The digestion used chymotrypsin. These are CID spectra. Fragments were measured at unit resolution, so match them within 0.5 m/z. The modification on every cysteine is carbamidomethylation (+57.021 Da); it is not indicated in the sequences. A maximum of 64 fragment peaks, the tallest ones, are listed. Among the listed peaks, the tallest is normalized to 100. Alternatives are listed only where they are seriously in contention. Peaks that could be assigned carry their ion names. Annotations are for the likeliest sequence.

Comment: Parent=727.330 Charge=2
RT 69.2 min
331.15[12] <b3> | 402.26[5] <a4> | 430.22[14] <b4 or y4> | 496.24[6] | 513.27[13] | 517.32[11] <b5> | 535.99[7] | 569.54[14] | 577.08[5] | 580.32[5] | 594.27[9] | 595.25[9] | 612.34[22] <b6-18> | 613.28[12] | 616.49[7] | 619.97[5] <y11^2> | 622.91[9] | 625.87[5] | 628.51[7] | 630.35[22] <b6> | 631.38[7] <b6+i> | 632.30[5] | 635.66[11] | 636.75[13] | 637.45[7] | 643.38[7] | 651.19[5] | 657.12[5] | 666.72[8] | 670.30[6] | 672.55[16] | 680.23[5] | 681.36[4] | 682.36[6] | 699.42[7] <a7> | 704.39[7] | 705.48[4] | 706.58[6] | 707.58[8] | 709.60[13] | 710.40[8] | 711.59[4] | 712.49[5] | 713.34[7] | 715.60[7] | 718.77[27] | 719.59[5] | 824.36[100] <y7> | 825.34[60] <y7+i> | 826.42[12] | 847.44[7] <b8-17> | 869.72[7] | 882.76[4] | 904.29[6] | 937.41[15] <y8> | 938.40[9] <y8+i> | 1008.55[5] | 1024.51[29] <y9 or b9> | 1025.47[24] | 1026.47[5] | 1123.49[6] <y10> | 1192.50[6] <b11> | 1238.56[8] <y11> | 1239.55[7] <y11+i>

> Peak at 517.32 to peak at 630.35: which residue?
That is a gap of 113.03, so it matches leucine or isoleucine (L/I) (residue mass 113.08).

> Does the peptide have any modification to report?
None.

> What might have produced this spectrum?
SQDVSIPHCPAGW
Confidence: firm
Alternative assignments: none

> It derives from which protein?
Collagen alpha-2(IV) chain (COL4A2, P08572), residues 1604 to 1616.

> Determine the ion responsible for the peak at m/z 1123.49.
You are looking at y10 at m/z 1123.49, which corresponds to the last 10 residues (VSIPHCPAGW), charge 1+.